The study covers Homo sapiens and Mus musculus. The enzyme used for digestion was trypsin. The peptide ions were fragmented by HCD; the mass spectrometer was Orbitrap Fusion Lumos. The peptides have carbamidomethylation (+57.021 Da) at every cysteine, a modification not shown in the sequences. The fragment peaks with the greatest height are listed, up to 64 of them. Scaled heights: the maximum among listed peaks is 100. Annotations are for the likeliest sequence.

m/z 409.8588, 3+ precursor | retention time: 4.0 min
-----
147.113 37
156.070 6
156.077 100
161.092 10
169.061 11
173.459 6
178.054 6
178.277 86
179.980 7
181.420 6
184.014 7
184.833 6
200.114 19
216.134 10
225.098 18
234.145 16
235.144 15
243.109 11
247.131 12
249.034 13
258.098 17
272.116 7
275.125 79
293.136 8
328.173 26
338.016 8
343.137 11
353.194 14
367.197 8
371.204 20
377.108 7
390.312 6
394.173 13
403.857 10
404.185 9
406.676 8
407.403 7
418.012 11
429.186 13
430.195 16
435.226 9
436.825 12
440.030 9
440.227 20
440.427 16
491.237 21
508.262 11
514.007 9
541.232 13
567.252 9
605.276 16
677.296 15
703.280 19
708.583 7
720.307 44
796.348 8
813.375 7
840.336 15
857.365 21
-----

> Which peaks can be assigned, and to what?
m/z 147.113: y1+ +K
m/z 234.145: y2+ +S
m/z 371.204: y3+ +H
m/z 508.262: y4+ +H
m/z 200.114: b1+ +(carb)-R
m/z 328.173: b2+ +Q
m/z 491.237: b3+ +Y
m/z 605.276: b4+ +N
m/z 720.307: b5+ +D
m/z 857.365: b6+ +H
m/z 429.186: b6++
m/z 541.232: b8++ +HS
m/z 216.134: y2-H2O+
m/z 353.194: y3-H2O+
m/z 156.077: b2-NH3++
m/z 703.280: b5-NH3+
m/z 840.336: b6-NH3+
m/z 403.857: prec-H2O+++
m/z 404.185: prec-NH3+++
m/z 225.098: internal HS
m/z 247.131: internal HH-CO
m/z 275.125: internal HH

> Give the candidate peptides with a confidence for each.
1. (carb)-RQYNDHHSK | fairly high

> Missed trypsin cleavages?
The number of missed sites is 1: after R1.

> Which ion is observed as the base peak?
The m/z 156.077 peak is b2-NH3++, meaning the first 2 residues (RQ), charge 2+ after loss of ammonia.

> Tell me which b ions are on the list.
b1, b2, b3, b4, b5, b6 and b8.